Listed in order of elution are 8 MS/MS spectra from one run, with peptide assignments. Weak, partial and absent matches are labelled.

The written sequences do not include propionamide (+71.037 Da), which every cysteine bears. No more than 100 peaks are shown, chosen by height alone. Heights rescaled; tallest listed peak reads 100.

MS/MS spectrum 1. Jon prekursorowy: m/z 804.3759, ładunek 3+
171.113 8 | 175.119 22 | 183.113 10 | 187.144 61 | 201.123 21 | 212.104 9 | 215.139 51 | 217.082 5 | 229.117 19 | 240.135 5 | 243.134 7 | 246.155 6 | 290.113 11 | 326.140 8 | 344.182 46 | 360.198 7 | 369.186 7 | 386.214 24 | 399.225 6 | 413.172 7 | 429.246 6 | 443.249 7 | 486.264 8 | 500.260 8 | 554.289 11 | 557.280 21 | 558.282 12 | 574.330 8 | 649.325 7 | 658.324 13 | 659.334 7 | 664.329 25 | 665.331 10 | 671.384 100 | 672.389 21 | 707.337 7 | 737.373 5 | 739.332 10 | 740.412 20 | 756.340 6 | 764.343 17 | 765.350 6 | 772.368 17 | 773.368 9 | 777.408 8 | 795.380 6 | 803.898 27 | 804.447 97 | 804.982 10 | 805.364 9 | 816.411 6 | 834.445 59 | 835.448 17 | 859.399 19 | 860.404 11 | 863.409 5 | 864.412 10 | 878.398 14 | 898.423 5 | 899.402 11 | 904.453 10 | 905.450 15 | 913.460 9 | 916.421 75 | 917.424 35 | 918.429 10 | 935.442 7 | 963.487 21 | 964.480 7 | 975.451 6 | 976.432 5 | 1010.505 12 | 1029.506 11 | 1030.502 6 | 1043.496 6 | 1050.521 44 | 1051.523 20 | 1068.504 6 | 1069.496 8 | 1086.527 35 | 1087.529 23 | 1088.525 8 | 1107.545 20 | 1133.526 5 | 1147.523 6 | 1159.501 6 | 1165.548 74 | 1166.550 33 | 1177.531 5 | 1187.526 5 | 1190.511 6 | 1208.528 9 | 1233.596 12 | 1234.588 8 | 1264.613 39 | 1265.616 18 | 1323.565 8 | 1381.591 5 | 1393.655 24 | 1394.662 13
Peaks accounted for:
- y9, 916.421
- y9 M+1, 917.424
- y11, 1086.527
- y3, 386.214
- y11 M+1, 1087.529
- y1, 175.119
- a2, 201.123
- y5, 557.280
- b2, 229.117
- y8, 859.399
- y7, 772.368
- b6, 764.343
- y6, 658.324
- y5 M+1, 558.282
- y12, 1233.596
- y8 M+1, 860.404
- y9-NH3, 899.402
- y10, 1029.506
- y9 M+2, 918.429
- y7 M+1, 773.368
- y4, 500.260
- y11-NH3, 1069.496
- y11 M+2, 1088.525
- b5, 649.325
- y3-NH3, 369.186
- y10 M+1, 1030.502
- b10-NH3, 1159.501
- b8, 975.451
- b6 M+1, 765.350
- y11-H2O, 1068.504
Potential peptides:
  IDYKEDPNNSFGLGSNTGNPNR via the M+2 peak: high
Molecular formula: C101H153N31O38
Calculated monoisotopic mass: 2408.0993 Da

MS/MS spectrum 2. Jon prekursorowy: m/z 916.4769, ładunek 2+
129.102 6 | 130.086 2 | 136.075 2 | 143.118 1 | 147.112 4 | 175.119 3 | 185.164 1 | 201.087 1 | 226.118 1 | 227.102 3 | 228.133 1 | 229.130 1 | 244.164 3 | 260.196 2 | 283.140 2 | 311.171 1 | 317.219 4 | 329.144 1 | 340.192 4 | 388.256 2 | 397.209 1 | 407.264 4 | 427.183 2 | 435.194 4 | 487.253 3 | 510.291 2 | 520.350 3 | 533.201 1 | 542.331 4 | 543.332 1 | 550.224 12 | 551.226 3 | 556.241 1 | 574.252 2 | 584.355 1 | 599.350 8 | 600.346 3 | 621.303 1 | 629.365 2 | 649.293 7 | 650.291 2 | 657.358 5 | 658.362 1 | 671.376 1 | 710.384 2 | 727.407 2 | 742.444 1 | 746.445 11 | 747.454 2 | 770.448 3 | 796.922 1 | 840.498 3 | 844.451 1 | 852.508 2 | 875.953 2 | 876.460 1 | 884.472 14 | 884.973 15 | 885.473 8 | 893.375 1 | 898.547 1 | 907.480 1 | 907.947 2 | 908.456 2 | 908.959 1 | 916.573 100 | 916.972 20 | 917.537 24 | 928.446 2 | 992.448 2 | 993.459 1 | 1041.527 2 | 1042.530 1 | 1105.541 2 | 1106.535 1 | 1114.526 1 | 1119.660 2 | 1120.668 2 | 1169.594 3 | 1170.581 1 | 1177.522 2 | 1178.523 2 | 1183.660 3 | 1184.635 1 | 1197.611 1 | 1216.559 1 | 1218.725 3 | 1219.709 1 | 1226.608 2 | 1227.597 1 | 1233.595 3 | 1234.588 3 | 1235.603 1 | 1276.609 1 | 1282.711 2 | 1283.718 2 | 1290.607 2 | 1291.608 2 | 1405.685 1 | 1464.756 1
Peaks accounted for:
- b4, 550.224
- y7, 599.350
- y1-H2O, 129.102
- y1, 147.112
- y6, 542.331
- y3, 317.219
- b3, 435.194
- y9, 840.498
- b4 M+1, 551.226
- imm Y, 136.075
- y2, 260.196
- y8-NH3, 710.384
- y1-NH3, 130.086
- y8, 727.407
- y4, 388.256
- int(QGP), 283.140
- int(PGA), 226.118
- b4-NH3, 533.201
- y6 M+1, 543.332
Potential peptides:
  RYDDIPMVLQGPGAGLK via the M+2 peak: fairly high
Molecular formula: C81H132N22O24S
Calculated monoisotopic mass: 1828.9506 Da

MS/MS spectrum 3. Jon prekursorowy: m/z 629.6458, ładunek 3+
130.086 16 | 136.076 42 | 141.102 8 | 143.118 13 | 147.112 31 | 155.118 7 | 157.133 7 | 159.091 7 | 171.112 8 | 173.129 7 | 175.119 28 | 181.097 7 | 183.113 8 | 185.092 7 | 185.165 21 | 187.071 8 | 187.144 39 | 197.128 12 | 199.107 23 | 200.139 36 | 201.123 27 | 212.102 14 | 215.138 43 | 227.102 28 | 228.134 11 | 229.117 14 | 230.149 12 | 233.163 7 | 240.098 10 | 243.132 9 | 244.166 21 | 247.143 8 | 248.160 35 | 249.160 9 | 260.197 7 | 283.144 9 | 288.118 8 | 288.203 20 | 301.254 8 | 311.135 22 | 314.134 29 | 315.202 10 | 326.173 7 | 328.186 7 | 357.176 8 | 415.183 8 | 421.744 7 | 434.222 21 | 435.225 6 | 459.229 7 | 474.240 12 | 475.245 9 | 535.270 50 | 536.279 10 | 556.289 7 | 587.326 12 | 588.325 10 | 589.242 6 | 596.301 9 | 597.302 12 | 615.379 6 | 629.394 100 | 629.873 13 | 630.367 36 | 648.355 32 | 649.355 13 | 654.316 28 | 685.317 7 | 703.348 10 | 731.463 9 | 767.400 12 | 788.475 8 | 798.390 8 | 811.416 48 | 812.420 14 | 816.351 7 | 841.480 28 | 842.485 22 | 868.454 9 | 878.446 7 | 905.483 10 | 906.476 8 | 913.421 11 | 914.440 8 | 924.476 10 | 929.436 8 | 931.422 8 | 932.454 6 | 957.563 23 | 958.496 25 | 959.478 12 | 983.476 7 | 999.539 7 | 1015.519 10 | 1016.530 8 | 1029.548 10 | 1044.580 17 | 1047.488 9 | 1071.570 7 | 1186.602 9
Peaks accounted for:
- y5, 535.270
- y7, 811.416
- imm Y, 136.076
- y2, 248.160
- y6, 648.355
- int(PES), 314.134
- y8, 958.496
- y4, 434.222
- y7 M+1, 812.420
- y1-H2O, 143.118
- y6 M+1, 649.355
- y2-H2O, 230.149
- y5 M+1, 536.279
- y10, 1186.602
- int(TGE), 288.118
- b8, 929.436
- y15 2+, 878.446
- b7, 816.351
- int(PESQKD), 685.317
- y9, 1071.570
- int(YITG), 435.225
Potential peptides:
  MPESQKDIFYITGESK(+14.02): very low
  MPESQKDIFYITGE(+14.02)SK: very low
The peaks do not settle the modification site.

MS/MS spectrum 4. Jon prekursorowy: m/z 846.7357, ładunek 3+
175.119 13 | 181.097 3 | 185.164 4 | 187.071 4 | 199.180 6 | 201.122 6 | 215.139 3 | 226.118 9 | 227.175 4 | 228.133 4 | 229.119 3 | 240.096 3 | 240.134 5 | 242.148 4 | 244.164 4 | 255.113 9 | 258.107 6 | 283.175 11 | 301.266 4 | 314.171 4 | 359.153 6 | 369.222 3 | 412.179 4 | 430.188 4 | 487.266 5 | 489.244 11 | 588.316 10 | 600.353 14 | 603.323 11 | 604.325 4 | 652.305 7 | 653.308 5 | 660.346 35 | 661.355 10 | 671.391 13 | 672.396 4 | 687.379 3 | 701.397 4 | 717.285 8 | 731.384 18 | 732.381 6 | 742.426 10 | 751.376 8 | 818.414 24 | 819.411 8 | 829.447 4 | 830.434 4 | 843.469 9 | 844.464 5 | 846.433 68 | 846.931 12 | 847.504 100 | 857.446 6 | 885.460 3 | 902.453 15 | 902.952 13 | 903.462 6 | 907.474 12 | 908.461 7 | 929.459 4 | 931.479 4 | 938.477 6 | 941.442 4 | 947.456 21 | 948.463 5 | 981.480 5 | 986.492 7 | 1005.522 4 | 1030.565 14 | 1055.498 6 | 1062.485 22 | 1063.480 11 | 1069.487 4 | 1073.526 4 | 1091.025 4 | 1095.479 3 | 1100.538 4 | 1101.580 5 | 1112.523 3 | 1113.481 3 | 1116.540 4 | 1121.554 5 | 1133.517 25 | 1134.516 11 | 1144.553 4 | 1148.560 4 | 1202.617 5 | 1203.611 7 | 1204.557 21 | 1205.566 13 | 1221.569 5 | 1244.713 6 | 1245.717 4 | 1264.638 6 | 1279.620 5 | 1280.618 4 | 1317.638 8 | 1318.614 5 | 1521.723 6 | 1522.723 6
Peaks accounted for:
- y10, 1133.517
- y11, 1204.557
- y17 2+, 902.453
- int(PGKGFL), 600.353
- y1, 175.119
- y17 2+ M+1, 902.952
- y11 M+1, 1205.566
- y10 M+1, 1134.516
- int(PGK), 283.175
- b3-H2O, 226.118
- y12, 1317.638
- b8-H2O, 717.285
- b4, 359.153
- y17 2+ M+2, 903.462
- int(ADA), 258.107
- y14 M+1, 1522.723
- y14, 1521.723
- y19 2+, 981.480
- int(PGKGF), 487.266
- b13, 1221.569
- b5, 430.188
- b5-H2O, 412.179
- y8, 931.479
- y18-NH3 2+, 929.459
- y5-NH3 2+, 314.171
Potential peptides:
  ATADAM(+15.99)SAPGKGFLASDESAGPW(+15.99)LR: very low
  ATADAM(+15.99)SAPGKGFLASDESAGP(+15.99)WLR: very low
The peaks do not settle the modification site.

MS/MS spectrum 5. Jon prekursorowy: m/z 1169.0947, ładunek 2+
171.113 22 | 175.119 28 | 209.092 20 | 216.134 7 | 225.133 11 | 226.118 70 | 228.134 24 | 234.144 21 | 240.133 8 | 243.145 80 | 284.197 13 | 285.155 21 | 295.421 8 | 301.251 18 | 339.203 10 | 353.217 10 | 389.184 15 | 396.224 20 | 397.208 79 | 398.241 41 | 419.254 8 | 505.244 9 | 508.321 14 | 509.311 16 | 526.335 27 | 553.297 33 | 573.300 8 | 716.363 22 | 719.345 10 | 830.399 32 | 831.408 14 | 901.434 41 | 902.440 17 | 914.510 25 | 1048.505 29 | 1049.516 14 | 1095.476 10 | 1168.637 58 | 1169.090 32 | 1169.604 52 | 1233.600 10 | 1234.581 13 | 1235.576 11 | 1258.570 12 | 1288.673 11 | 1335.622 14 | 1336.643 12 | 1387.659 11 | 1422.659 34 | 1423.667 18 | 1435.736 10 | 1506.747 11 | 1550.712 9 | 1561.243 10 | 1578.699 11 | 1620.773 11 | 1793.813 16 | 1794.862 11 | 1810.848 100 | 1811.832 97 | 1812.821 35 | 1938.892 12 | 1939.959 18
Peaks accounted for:
- y15, 1810.848
- int(NK), 243.145
- y3, 397.208
- b4, 398.241
- y8, 901.434
- y12, 1422.659
- y5, 553.297
- y7, 830.399
- y9, 1048.505
- b5, 526.335
- b8, 914.510
- int(IN), 228.134
- y6, 716.363
- b2, 171.113
- y2, 234.144
- int(GIN), 285.155
- y12 M+1, 1423.667
- b17, 1939.959
- y8 M+1, 902.440
- y15-NH3, 1793.813
- b5-NH3, 509.311
- int(PYQ), 389.184
- y11, 1335.622
- y7 M+1, 831.408
- y9 M+1, 1049.516
- b5-H2O, 508.321
- b3, 284.197
- y10, 1234.581
- b13, 1506.747
- y10 M+1, 1235.576
- b11, 1288.673
- b12, 1435.736
- y13, 1550.712
- y2-H2O, 216.134
Potential peptides:
  IGINKPYQSTWFANYGVYSK via the M+1 peak: high
Molecular formula: C111H158N26O30
Calculated monoisotopic mass: 2335.1637 Da

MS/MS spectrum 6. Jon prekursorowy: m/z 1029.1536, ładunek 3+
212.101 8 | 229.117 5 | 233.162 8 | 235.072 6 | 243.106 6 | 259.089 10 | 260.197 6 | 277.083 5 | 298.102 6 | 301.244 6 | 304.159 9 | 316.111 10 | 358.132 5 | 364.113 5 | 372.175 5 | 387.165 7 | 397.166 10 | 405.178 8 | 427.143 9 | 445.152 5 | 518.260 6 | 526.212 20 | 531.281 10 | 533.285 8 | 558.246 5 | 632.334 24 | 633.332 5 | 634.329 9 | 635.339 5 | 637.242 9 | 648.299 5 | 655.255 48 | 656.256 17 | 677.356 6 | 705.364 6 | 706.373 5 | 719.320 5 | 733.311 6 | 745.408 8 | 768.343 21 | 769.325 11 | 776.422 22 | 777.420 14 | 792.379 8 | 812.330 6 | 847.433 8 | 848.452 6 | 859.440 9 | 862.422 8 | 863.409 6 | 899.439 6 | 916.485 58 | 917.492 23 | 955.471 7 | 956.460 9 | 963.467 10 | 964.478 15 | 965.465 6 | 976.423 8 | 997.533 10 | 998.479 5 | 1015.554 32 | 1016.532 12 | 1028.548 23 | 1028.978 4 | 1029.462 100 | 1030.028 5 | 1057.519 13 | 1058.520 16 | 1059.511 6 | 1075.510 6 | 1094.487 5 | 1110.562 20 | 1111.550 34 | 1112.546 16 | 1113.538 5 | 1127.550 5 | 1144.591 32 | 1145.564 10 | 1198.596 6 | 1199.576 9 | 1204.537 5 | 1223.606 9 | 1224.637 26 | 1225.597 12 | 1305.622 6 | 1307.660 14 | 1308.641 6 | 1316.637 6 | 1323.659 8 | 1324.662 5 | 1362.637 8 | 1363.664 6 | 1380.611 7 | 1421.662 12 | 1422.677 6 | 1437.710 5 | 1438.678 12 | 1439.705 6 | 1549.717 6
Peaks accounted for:
- y8, 916.485
- y9, 1015.554
- y10, 1144.591
- y5, 632.334
- y8 M+1, 917.492
- b10-H2O M+1, 1058.520
- y11, 1307.660
- b10-H2O, 1057.519
- y4, 531.281
- y9-H2O, 997.533
- y2, 304.159
- b4, 405.178
- b9, 976.423
- y6, 745.408
- b4-H2O, 387.165
- b5, 518.260
- b10, 1075.510
- y8-NH3, 899.439
- b12, 1305.622
- int(NNE), 358.132
- y5 M+1, 633.332
- y10-NH3, 1127.550
- b11, 1204.537
Potential peptides:
  SLM(+15.99)GLTNNEVETTEQNYEVGNITNIER via the M+1 peak: high
Molecular formula: C127H206N36O51S
Calculated monoisotopic mass: 3083.4353 Da

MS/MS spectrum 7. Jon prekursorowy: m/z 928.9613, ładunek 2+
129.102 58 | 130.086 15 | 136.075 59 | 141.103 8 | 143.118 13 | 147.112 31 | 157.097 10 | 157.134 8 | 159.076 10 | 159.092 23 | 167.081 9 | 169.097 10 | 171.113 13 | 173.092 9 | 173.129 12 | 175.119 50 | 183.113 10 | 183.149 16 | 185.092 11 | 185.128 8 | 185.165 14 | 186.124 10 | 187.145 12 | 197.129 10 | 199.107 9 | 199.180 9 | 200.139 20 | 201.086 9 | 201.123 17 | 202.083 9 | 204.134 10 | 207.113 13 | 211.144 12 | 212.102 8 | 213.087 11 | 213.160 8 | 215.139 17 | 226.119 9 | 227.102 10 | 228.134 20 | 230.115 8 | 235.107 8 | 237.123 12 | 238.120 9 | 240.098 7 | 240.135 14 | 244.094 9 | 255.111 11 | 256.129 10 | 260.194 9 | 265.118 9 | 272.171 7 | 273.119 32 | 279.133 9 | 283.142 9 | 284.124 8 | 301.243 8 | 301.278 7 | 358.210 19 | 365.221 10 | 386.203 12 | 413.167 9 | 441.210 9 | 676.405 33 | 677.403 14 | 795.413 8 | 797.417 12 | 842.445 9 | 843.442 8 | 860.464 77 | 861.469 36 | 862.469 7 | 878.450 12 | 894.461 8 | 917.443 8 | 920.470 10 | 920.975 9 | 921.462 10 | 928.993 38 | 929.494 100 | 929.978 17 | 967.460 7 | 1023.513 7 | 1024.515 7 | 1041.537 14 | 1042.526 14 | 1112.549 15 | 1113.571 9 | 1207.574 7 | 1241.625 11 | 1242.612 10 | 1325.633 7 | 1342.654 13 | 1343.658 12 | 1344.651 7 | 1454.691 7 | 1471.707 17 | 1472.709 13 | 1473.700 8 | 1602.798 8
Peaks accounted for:
- y7-H2O, 860.464
- imm Y, 136.075
- y1-H2O, 129.102
- y7-H2O M+1, 861.469
- y6, 676.405
- b3, 273.119
- y1, 147.112
- imm W, 159.092
- y2-H2O, 200.139
- a4, 358.210
- y12, 1471.707
- y2-NH3, 201.123
- y1-NH3, 130.086
- y8, 1041.537
- y6 M+1, 677.403
- y11, 1342.654
- y12 M+1, 1472.709
- b4, 386.203
- y11 M+1, 1343.658
- y10, 1241.625
- b3-H2O, 255.111
- y3, 365.221
- b2, 159.076
- y12 M+2, 1473.700
- y11 M+2, 1344.651
- y12-NH3, 1454.691
- y11-NH3, 1325.633
- y7-H2O M+2, 862.469
Potential peptides:
  ASNIETEAYW(+15.99)PTLFAK: medium

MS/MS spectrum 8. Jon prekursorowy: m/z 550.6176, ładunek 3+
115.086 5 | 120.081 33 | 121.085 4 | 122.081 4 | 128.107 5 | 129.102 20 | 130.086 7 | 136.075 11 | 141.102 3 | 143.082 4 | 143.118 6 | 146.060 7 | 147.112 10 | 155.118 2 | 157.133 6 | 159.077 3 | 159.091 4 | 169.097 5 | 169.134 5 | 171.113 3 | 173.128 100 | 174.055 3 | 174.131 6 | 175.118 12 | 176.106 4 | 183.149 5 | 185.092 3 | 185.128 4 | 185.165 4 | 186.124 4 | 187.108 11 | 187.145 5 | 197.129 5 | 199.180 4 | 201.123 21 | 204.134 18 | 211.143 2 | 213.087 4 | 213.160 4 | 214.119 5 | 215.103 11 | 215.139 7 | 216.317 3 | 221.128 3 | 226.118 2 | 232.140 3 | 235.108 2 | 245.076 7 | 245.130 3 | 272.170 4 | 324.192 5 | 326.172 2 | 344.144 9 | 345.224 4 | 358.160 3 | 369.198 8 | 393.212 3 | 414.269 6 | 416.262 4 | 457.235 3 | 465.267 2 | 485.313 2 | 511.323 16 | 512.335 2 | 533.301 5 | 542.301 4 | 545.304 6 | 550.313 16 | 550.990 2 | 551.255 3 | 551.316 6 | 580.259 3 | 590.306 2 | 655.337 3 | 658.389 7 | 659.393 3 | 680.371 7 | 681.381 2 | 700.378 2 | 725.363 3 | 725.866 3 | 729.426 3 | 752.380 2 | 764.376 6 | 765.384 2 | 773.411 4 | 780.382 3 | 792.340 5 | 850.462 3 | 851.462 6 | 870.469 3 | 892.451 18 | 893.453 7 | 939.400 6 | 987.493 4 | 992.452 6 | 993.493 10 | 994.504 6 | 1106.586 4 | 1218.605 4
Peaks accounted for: none
Potential peptides: not identified

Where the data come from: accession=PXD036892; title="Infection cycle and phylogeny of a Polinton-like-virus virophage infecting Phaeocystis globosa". The study isolates and characterises a virophage (PgVV-14T) that co-infects the alga Phaeocystis globosa together with the giant virus PgV-14T. Proteomics was done on purified viral particles, a virophage-only lysate, and infected versus control cells at early, middle and late infection (4, 6 and 8 h). Sample details: method: Q Exactive HF. Peptides were produced with trypsin as the protease. Ion dissociation was performed by HCD.